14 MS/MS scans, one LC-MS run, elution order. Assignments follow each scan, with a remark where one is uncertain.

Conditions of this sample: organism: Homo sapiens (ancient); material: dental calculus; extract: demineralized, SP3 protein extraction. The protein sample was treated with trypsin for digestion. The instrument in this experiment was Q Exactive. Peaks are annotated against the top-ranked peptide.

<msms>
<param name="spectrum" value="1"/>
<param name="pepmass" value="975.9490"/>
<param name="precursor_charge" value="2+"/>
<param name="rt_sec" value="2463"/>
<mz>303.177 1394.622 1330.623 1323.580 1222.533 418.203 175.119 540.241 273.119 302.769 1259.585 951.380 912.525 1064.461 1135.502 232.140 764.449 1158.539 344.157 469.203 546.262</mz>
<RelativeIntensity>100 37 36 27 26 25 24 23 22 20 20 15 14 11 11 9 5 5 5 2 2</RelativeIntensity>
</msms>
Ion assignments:
m/z 303.177: y3
m/z 1394.622: y13
m/z 1330.623: y13-CH4SO
m/z 1323.580: y12
m/z 1222.533: y11
m/z 418.203: y4
m/z 175.119: y1
m/z 540.241: b7-NH3
m/z 273.119: b3
m/z 1259.585: y12-CH4SO
m/z 951.380: y8
m/z 1064.461: y9
m/z 1135.502: y10
m/z 232.140: y2
m/z 1158.539: y11-CH4SO
m/z 344.157: b4
m/z 546.262: y5
Peptide: ASNAGGVATSALEM[Oxidation]EQN[Deamidated]AGR, 0.98
Explained intensity: 90%; Residues the ladder does not order: A1-N3, G5-V7, E13-E15

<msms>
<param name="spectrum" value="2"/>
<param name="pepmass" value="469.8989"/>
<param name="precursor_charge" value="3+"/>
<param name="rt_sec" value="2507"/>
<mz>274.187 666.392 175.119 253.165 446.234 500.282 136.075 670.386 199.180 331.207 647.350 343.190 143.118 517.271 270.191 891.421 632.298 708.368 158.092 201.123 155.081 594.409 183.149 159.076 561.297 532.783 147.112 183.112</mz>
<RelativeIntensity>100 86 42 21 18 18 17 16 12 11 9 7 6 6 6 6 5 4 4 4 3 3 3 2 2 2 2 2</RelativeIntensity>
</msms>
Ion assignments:
m/z 274.187: y2
m/z 175.119: y1
m/z 446.234: y4
m/z 500.282: b4
m/z 331.207: y3
m/z 647.350: b5
m/z 517.271: y5
m/z 270.191: int RL
m/z 891.421: b7
m/z 632.298: y6
m/z 158.092: y1-NH3
Peptide: TRLEFEDAN[Deamidated]GVR, 0.99
Explained intensity: 54%; Residues the ladder does not order: T1-E4

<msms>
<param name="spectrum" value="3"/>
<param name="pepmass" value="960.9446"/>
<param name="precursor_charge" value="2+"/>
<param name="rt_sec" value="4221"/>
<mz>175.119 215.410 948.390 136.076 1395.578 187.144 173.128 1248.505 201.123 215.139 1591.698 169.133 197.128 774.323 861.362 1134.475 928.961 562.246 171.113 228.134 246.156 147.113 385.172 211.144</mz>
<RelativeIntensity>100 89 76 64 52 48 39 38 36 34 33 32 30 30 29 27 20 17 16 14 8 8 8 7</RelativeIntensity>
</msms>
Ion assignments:
m/z 175.119: y1
m/z 948.390: y8
m/z 1395.578: y11
m/z 187.144: a2
m/z 1248.505: y10
m/z 215.139: b2
m/z 1591.698: y13
m/z 197.128: b2-H2O
m/z 774.323: y6
m/z 861.362: y7
m/z 1134.475: y9
m/z 562.246: y4
m/z 228.134: int LN
Peptide: TLNPVFNWSSPDEEER isolated at M+1, 0.95
Explained intensity: 62%; Residues the ladder does not order: T1-L2, P4-V5, P11-D12

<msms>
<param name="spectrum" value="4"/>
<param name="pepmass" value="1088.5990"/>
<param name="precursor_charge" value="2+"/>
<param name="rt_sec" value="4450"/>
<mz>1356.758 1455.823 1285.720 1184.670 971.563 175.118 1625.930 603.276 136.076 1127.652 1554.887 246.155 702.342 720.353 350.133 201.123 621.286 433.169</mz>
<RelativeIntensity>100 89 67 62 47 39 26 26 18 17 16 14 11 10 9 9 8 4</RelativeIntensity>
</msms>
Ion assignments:
m/z 1356.758: y14
m/z 1455.823: y15
m/z 1285.720: y13
m/z 1184.670: y12
m/z 971.563: y9
m/z 175.118: y1
m/z 1625.930: y17
m/z 603.276: b6-H2O
m/z 136.076: Imm-Y
m/z 1127.652: y11
m/z 1554.887: y16
m/z 246.155: y2
m/z 702.342: b7-H2O
m/z 720.353: b7
m/z 350.133: b3
m/z 201.123: int TV
m/z 621.286: b6
m/z 433.169: b4-H2O
Peptide: YGETVAVVATGGVGTNIVQIAR isolated at M+1, 0.99
Explained intensity: 100%; Residues the ladder does not order: Y1-E3, T4-V5, G12-V13, G14-I20

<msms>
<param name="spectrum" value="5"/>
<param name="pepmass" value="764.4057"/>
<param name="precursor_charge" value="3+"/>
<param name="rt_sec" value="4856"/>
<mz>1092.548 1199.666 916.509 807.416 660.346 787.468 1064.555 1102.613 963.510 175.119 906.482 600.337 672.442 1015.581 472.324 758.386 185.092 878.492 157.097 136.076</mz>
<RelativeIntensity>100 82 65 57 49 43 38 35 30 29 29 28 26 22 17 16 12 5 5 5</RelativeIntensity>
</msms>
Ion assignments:
m/z 1092.548: b9
m/z 1199.666: y11
m/z 916.509: y8
m/z 807.416: b6
m/z 660.346: b5
m/z 787.468: y7
m/z 1064.555: a9
m/z 1102.613: y10
m/z 963.510: b8
m/z 175.119: y1
m/z 906.482: b7
m/z 600.337: y11++
m/z 672.442: y6
m/z 1015.581: y9
m/z 472.324: y4
m/z 185.092: int PS
m/z 878.492: a7
m/z 157.097: int VG
Peptide: RFQQ[Deamidated]VFVGEPSVEDTVAILR, 0.50; RFQ[Deamidated]QVFVGEPSVEDTVAILR, 0.45
The doubt is over which residue is modified.

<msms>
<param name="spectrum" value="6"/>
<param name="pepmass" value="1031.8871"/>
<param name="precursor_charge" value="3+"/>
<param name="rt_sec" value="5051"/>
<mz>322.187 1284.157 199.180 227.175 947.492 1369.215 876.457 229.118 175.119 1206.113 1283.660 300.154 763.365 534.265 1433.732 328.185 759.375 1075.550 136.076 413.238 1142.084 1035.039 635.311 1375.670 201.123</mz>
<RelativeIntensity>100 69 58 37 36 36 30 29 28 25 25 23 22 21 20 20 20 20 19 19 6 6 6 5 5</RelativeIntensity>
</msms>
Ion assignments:
m/z 322.187: y2
m/z 1284.157: y22++
m/z 199.180: a2
m/z 227.175: b2
m/z 947.492: y8
m/z 1369.215: y24++
m/z 876.457: y7
m/z 175.119: y1
m/z 1206.113: y20++
m/z 300.154: int LEG
m/z 763.365: y6
m/z 534.265: y4
m/z 1433.732: y25++
m/z 1075.550: y9
m/z 413.238: b4
m/z 1142.084: y19++
m/z 1035.039: y17++
m/z 635.311: y5
m/z 1375.670: y11
Peptide: ILEGLGVKVDRPTPLQ[Deamidated]WNQAIQTPDFR isolated at M+1, 0.75; ILEGLGVKVDRPTPLQWN[Deamidated]QAIQTPDFR isolated at M+1, 0.15

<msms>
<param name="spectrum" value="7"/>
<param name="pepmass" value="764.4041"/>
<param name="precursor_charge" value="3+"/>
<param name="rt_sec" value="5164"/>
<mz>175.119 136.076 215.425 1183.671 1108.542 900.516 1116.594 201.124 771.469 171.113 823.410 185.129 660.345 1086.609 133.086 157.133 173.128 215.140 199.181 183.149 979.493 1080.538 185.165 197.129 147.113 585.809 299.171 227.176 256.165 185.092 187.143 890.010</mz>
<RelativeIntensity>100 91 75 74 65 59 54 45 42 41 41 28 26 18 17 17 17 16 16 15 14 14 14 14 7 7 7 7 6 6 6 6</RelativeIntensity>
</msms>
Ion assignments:
m/z 175.119: y1
m/z 136.076: Imm-Y
m/z 1183.671: y11
m/z 1108.542: b9
m/z 900.516: y8
m/z 771.469: y7
m/z 823.410: b6
m/z 185.129: int AI
m/z 660.345: b5
m/z 1086.609: y10
m/z 157.133: int AI-CO
m/z 199.181: int IL-CO
m/z 979.493: b8
m/z 227.176: int IL
m/z 256.165: int AIA
m/z 185.092: int PS
Peptide: RFQQ[Deamidated]VYVGEPSVEDAIAILR, 0.45; RFQ[Deamidated]QVYVGEPSVEDAIAILR, 0.40
The doubt is over which residue is modified.

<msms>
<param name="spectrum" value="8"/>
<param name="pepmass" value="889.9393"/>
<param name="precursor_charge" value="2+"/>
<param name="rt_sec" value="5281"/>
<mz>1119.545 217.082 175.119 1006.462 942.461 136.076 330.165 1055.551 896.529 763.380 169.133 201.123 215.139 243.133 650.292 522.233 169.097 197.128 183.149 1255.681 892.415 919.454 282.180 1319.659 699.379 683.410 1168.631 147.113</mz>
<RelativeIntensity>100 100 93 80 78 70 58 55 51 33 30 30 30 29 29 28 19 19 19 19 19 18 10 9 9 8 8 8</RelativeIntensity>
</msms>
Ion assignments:
m/z 1119.545: y9
m/z 217.082: b2
m/z 175.119: y1
m/z 1006.462: y8
m/z 942.461: y8-CH4SO
m/z 330.165: b3
m/z 1055.551: y9-CH4SO
m/z 763.380: y6
m/z 201.123: int SL
m/z 215.139: int EL-CO
m/z 243.133: int EL
m/z 650.292: y5
m/z 522.233: y4
m/z 892.415: y7
m/z 1319.659: y11
m/z 699.379: y6-CH4SO
m/z 1168.631: y10-CH4SO
Peptide: SELESLLNELQAM[Oxidation]ER isolated at M+1, 0.99
Explained intensity: 74%; Residues the ladder does not order: S1-E2, S5-L6, A12-E14

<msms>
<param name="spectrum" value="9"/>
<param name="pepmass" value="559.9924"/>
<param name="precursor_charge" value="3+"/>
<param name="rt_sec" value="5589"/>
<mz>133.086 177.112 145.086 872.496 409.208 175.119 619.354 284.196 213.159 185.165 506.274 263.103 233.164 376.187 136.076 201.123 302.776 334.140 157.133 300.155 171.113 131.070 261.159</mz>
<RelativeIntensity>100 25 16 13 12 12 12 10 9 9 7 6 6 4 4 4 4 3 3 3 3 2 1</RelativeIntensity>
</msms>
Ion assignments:
m/z 872.496: y8
m/z 409.208: int PPVD
m/z 175.119: y1
m/z 619.354: y5
m/z 284.196: b3
m/z 213.159: b2
m/z 185.165: a2
m/z 506.274: y4
Peptide: LVALPPVDPGVLSPFR isolated at M+1, 0.90
Explained intensity: 31%; Residues the ladder does not order: L1-V2, L4-D8, P9-V11, S13-F15

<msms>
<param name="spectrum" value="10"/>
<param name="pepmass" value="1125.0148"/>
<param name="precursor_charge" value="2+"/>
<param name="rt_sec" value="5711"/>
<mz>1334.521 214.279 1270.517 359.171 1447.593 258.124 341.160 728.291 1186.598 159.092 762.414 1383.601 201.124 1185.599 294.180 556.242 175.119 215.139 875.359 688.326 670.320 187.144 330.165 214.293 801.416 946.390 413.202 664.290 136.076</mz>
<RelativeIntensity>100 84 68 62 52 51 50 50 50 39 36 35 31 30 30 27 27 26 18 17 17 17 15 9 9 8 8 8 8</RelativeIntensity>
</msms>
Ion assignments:
m/z 1334.521: y12
m/z 1270.517: y12-CH4SO
m/z 359.171: b3
m/z 1447.593: y13
m/z 258.124: b2
m/z 341.160: b3-H2O
m/z 728.291: y6
m/z 159.092: Imm-W
m/z 1383.601: y13-CH4SO
m/z 294.180: y2
m/z 556.242: y4
m/z 215.139: int TL
m/z 875.359: y7
m/z 688.326: b6
m/z 670.320: b6-H2O
m/z 187.144: int TL-CO
m/z 330.165: int LTD
m/z 801.416: b7
m/z 946.390: y8
m/z 664.290: y6-CH4SO
Peptide: WATLTDILGSEDAFGDM[Oxidation]DFK isolated at M+1, 0.99
Explained intensity: 71%; Residues the ladder does not order: W1-A2, L4-D6, G9-D12, G15-D16, M17-D18, F19-K20

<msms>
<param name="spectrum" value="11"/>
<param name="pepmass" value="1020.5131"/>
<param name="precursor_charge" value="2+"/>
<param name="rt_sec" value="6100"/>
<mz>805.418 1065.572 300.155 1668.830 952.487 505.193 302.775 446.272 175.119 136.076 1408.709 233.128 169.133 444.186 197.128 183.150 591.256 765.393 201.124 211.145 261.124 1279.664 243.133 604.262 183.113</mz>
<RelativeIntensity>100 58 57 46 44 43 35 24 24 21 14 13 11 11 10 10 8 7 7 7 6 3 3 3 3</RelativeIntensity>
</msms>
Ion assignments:
m/z 805.418: y7
m/z 1065.572: y9
m/z 300.155: b3
m/z 1668.830: y14
m/z 952.487: y8
m/z 505.193: int PYED
m/z 446.272: y4
m/z 175.119: y1
m/z 136.076: Imm-Y
m/z 1408.709: y12
m/z 233.128: int PY-CO
m/z 201.124: int SL
m/z 261.124: int PY
m/z 1279.664: y11
m/z 243.133: int EL
m/z 604.262: int PYEDV
m/z 183.113: int SL-H2O
Peptide: GELAPYEDVLFPFDASLR isolated at M+1, 0.99
Explained intensity: 82%; Residues the ladder does not order: G1-L3, P5-Y6, D8-V9, P12-D14, A15-L17

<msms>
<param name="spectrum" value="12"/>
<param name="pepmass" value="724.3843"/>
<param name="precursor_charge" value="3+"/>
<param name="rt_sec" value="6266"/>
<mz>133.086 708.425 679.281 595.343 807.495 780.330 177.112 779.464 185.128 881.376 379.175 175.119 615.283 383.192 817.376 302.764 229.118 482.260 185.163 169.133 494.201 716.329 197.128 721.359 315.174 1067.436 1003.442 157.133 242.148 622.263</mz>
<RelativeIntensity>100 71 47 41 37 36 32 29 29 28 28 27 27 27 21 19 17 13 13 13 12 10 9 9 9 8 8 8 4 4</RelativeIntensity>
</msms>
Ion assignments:
m/z 679.281: y6
m/z 595.343: int PVGEVL
m/z 780.330: y7
m/z 779.464: b8
m/z 185.128: b2
m/z 881.376: y8
m/z 379.175: y3
m/z 175.119: y1
m/z 615.283: y6-CH4SO
m/z 383.192: int PVGE
m/z 817.376: y8-CH4SO
m/z 482.260: int PVGEV
m/z 494.201: y4
m/z 716.329: y7-CH4SO
m/z 1067.436: y10
m/z 1003.442: y10-CH4SO
m/z 157.133: a2
m/z 622.263: y5
Peptide: IAPVGEVLLVLDATTGQN[Deamidated]GM[Oxidation]R, 0.98
Explained intensity: 55%; Residues the ladder does not order: I1-A2, P3-L8, L9-L11, D12-A13, G19-M20

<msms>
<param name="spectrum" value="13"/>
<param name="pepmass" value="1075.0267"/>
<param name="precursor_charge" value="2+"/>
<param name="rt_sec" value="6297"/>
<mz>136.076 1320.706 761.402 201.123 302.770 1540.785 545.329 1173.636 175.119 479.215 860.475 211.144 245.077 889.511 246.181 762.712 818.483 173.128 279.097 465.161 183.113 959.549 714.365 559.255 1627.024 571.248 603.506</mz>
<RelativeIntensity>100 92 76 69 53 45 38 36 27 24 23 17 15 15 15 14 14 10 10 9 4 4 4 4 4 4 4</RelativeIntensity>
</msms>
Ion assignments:
m/z 136.076: Imm-Y
m/z 1320.706: y12
m/z 761.402: y7
m/z 201.123: b2
m/z 1540.785: y14
m/z 545.329: y5
m/z 1173.636: y11
m/z 479.215: b4
m/z 860.475: y8
m/z 245.077: int DE
m/z 246.181: y2
m/z 173.128: a2
m/z 279.097: int YD
m/z 465.161: int YDEG
m/z 183.113: b2-H2O
m/z 959.549: y9
Peptide: VTYDEGYFVDVVSEALDVK isolated at M+1, 0.99
Explained intensity: 78%; Residues the ladder does not order: V1-T2, Y3-D4, G6-Y7, V9-D10, S13-E14, A15-D17, V18-K19

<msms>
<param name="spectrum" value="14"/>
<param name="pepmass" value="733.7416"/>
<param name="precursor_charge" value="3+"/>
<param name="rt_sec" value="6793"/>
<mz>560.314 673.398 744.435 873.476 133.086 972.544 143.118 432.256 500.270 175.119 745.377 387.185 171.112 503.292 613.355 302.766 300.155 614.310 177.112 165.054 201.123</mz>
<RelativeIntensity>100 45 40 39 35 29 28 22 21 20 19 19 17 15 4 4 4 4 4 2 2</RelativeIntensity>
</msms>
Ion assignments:
m/z 560.314: y6
m/z 673.398: y7
m/z 744.435: y8
m/z 873.476: y9
m/z 972.544: y10
m/z 143.118: a2
m/z 432.256: y4
m/z 500.270: b5
m/z 175.119: y1
m/z 387.185: b4
m/z 171.112: b2
m/z 503.292: y5
m/z 613.355: b6
m/z 300.155: int GLE
m/z 201.123: int VT
Peptide: GITDIIGLEASGVVEAIGAGVTR isolated at M+1, 0.99
Explained intensity: 86%; Residues the ladder does not order: G1-I2, T3-D4, G7-V13, G20-T22